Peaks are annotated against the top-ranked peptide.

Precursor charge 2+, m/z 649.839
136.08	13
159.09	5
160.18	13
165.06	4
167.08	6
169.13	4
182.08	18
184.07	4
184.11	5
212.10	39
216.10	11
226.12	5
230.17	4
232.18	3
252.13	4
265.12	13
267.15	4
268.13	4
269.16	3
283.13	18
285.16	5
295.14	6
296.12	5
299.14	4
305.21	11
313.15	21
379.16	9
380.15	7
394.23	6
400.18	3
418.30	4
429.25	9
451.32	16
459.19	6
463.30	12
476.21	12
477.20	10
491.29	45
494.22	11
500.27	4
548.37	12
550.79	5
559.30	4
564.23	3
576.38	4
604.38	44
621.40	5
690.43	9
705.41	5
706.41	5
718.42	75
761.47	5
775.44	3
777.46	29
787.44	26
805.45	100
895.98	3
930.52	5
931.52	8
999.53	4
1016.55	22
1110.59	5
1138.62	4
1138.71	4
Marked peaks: {"182.08": "y1", "283.13": "y2", "494.22": "y4", "491.29": "b1", "604.38": "b2", "718.42": "b3", "805.45": "b4", "1016.55": "b6", "265.12": "y2-H2O", "379.16": "y3-H2O", "380.15": "y3-NH3", "476.21": "y4-H2O", "477.20": "y4-NH3", "564.23": "y5-NH3", "787.44": "b4-H2O", "999.53": "b6-NH3", "463.30": "a1", "576.38": "a2", "690.43": "a3", "777.46": "a4", "184.11": "internal PN-CO", "212.10": "internal PN", "216.10": "internal NT", "295.14": "internal PNT-H2O", "299.14": "internal NSP", "313.15": "internal PNT", "400.18": "internal SPNT", "136.08": "imm. Y", "159.09": "imm. W", "305.21": "whole tag"}
Putative peptide: [TMTpro]-WLNSPNTY (prob. 0.99)
Intensity explained: 76%; Cleavages seen: 6 of 7; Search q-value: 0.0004; Taxon: Mus musculus; Residues whose order the peaks leave open: P5-N6

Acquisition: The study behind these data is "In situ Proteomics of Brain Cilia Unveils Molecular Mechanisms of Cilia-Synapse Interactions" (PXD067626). The sample material stems from Mus musculus. Experimental condition: extract: streptavidin-enriched biotinylated proteins; fraction: fraction 7. Peptides were produced with trypsin as the protease. The method of fragmentation was HCD.